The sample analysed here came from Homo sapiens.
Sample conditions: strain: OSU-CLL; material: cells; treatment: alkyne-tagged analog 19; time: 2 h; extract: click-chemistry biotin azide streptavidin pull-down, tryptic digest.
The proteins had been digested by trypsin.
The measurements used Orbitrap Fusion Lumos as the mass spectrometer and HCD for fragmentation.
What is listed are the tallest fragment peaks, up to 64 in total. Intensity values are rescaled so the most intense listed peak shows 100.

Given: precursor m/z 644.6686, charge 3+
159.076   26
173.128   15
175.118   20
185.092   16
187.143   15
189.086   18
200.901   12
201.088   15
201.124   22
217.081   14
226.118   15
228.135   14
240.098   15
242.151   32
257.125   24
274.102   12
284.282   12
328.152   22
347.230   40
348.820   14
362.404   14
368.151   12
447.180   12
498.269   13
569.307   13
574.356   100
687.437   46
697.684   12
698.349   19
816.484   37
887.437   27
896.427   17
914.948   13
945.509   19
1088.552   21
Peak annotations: 347.230: y3 +TVK | 574.356: y6 +GAV | 687.437: y7 +L | 816.484: y8 +E | 242.151: b2 +IQ | 498.269: b4 +QQ | 569.307: b5 +A | 698.349: b6 +E | 173.128: int VT-28 | 189.086: int TS | 201.088: int AE | 201.124: int VT | 217.081: int SE | 228.135: int GAV | 257.125: int QQ
ID: IQQQAETTSEELGAVTVK (prob. 99%)
Formula: C81H138N22O32
Mass error: -0.4 ppm
Share of listed intensity explained: 57%
Bond coverage: 8 of 17
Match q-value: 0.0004